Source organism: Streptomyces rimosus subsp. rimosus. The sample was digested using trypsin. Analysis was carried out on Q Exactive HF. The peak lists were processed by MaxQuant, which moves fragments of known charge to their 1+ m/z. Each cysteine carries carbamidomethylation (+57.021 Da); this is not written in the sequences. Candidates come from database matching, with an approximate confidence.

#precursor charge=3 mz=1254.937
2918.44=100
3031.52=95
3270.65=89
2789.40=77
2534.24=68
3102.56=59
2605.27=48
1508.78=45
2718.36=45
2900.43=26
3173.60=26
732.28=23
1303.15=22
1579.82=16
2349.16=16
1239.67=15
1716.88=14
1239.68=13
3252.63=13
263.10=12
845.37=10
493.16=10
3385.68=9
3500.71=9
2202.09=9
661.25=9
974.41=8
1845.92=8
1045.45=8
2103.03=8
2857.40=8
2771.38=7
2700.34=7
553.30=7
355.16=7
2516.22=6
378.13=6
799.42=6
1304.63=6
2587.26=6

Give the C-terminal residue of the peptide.
Residue: arginine (R).

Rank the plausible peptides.
DFDDPAALEALAGQFVQEEHAPGDVLVEQGRPADR
Match confidence: secure, 99%

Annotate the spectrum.
263.10 -> b2; 355.16 -> internal DPAA; 378.13 -> b3; 493.16 -> b4; 553.30 -> internal PAALEA; 661.25 -> b6; 732.28 -> b7; 799.42 -> y7; 845.37 -> b8; 974.41 -> b9; 1045.45 -> b10; 1239.68 -> y11; 1303.15 -> y24^2; 1508.78 -> y14; 1579.82 -> y15; 1716.88 -> y16; 1845.92 -> y17; 2103.03 -> y19; 2202.09 -> y20; 2349.16 -> y21; 2516.22 -> y23-18; 2534.24 -> y23; 2587.26 -> y24-18; 2605.27 -> y24; 2700.34 -> y25-18; 2718.36 -> y25; 2771.38 -> y26-18; 2789.40 -> y26; 2900.43 -> y27-18; 2918.44 -> y27; 3031.52 -> y28; 3102.56 -> y29; 3173.60 -> y30; 3252.63 -> y31-18; 3270.65 -> y31; 3385.68 -> y32; 3500.71 -> y33

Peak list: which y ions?
y7, y11, y14, y15, y16, y17, y19, y20, y21, y23, y24, y25, y26, y27, y28, y29, y30, y31, y32 and y33.

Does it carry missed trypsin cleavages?
No missed cleavages.

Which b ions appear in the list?
b2, b3, b4, b6, b7, b8, b9 and b10.

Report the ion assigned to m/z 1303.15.
At m/z 1303.15 the ion is y24^2, which denotes the last 24 residues (AGQFVQEEHAPGDVLVEQGRPADR), charge 2+.